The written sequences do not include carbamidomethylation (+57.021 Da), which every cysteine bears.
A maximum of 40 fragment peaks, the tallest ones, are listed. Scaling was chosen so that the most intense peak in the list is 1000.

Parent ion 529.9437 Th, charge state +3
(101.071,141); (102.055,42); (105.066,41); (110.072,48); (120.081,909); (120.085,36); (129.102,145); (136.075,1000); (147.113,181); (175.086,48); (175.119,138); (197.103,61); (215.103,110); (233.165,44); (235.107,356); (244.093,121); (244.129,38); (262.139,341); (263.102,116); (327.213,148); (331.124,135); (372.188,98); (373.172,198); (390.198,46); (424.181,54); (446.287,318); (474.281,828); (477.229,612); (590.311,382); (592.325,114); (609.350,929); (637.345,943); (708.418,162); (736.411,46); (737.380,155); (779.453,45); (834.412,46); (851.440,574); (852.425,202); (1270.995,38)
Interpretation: RGLFYVDFLSQDK (near certain)
Mods: none
Molecular formula: C74H110N18O21
Monoisotopic mass: 1586.8093 Da
Error: -0.0 ppm
Intensity explained: 91%
Protein: Klotho (KL, Q9UEF7)
Neutral mass: 1586.809 Da
Peak assignments: 136.075 [imm. Y] | 637.345 [b5] | 609.350 [a5] | 120.081 [imm. F] | 474.281 [b4] | 477.229 [y4] | 851.440 [b7] | 590.311 [y5] | 235.107 [internal-DF-CO] | 262.139 [y2] | 446.287 [a4] | 373.172 [y3-NH3] | 147.113 [y1] | 708.418 [a6] | 737.380 [y6] | 327.213 [b3] | 129.102 [y1-H2O] | 101.071 [imm. Q] | 331.124 [internal-SQD] | 244.093 [internal-QD] | 263.102 [internal-DF] | 215.103 [internal-VD] | 372.188 [y3-H2O] | 197.103 [b2-NH3] | 390.198 [y3] | 736.411 [b6] | 834.412 [b7-NH3] | 244.129 [y2-H2O]

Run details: The sample derives from Homo sapiens. Sample conditions: method: PRM, Q Exactive, gel band 75-150 kDa; material: recombinant human full-length alpha-Klotho protein (control). The enzyme used for digestion was trypsin. The spectra were recorded with HCD fragmentation.